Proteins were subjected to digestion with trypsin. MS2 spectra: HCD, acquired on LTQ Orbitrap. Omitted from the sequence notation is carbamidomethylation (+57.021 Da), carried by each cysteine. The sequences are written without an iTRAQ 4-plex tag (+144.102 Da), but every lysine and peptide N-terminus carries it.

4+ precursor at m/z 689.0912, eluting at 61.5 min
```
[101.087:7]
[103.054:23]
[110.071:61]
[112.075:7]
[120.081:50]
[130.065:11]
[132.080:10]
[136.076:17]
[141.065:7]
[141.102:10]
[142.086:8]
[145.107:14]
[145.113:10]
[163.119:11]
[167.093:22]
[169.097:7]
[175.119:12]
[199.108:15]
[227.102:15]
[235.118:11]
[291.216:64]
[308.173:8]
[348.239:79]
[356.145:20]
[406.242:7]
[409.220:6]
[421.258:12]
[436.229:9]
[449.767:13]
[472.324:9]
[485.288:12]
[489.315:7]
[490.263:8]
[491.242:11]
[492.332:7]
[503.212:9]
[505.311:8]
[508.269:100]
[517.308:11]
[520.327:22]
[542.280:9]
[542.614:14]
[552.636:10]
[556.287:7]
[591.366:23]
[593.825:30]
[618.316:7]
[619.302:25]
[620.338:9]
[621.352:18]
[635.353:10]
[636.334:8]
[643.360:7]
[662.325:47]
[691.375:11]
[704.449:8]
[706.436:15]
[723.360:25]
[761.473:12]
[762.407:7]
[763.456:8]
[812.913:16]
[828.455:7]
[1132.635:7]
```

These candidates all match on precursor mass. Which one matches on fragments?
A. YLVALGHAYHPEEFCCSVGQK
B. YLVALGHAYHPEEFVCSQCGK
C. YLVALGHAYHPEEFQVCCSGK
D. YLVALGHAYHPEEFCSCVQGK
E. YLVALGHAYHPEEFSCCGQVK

YLVALGHAYHPEEFVCSQCGK, listed as B. Totals of matched b and y ions: 13 for A, 17 for B, 14 for C, 14 for D and 13 for E.

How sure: very strong
Peak labels: 110.071 (Imm-H) | 120.081 (Imm-F) | 136.076 (Imm-Y) | 199.108 (int(PE-CO)) | 227.102 (int(PE)) | 235.118 (int(HP)) | 291.216 (y1+) | 308.173 (b1+) | 348.239 (y2+) | 356.145 (int(PEE)) | 421.258 (b2+) | 449.767 (b7++) | 485.288 (b8++) | 491.242 (y3-NH3+) | 492.332 (a3+) | 503.212 (int(PEEF)) | 508.269 (y3+) | 520.327 (b3+) | 542.280 (b13+++) | 542.614 (b13+++ 13C) | 591.366 (b4+) | 618.316 (y4-H2O+) | 619.302 (y4-NH3+) | 635.353 (b10++) | 636.334 (y4+) | 704.449 (b5+) | 723.360 (y5+) | 761.473 (b6+) | 812.913 (b13++) | 1132.635 (b9+)